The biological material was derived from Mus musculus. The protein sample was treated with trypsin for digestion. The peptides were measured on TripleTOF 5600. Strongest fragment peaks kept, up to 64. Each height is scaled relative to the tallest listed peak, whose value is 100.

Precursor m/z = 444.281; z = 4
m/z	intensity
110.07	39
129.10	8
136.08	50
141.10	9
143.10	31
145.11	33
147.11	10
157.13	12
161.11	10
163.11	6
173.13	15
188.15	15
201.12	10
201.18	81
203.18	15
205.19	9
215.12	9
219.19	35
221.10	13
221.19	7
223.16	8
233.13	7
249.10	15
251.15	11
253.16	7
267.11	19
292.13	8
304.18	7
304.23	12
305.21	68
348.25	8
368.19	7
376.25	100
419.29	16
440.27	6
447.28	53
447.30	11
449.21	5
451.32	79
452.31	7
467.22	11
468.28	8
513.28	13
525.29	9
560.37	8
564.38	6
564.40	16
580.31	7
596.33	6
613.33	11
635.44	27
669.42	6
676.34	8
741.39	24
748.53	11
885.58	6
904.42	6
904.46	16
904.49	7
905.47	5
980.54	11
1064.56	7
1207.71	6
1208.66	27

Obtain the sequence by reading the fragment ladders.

With m/z 444.281 and charge 4+, the precursor has a neutral mass of 1773.095 Da.

y ions in order from the C-terminus, measured from water plus a proton (19.018):
y1 451.32: +432.30 = K(+304.21)
y2 564.40: +113.08 = L/I
y3 635.44: +71.04 = A
y4 748.53: +113.09 = L/I
y5 885.58: +137.05 = H
Going from the last y ion to the whole peptide (MH+): 888.52 = a gap, not read here

The b ladder begins at 1.007 (a proton) and is read from the N-terminus:
b1 376.25: +375.24 = A with the terminal +304.21
b2 447.28: +71.03 = A
b3 560.37: +113.09 = L/I

Joining the ladders at b 560.37 and y 885.58: 329.16 = a gap, not read here

That gives [+304.2054]-AAL<gap 329.16>HLALK[+304.2054]; these steps do not settle the rest. L = Leu or Ile.

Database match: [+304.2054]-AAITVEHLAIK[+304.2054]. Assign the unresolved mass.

TVE accounts for the 329.16 gap (calc. 329.159).
Calculated mass 1773.097 Da; observed 1773.095 Da.

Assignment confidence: very strong, 99%
Peak labels:
imm. H: 110.07
cleaved tag: 305.21
a1: 348.25
b1: 376.25
a2: 419.29
b2: 447.28
y1: 451.32
internal TVEH: 467.22
b3: 560.37
y2: 564.40
y3: 635.44
y4: 748.53
y5: 885.58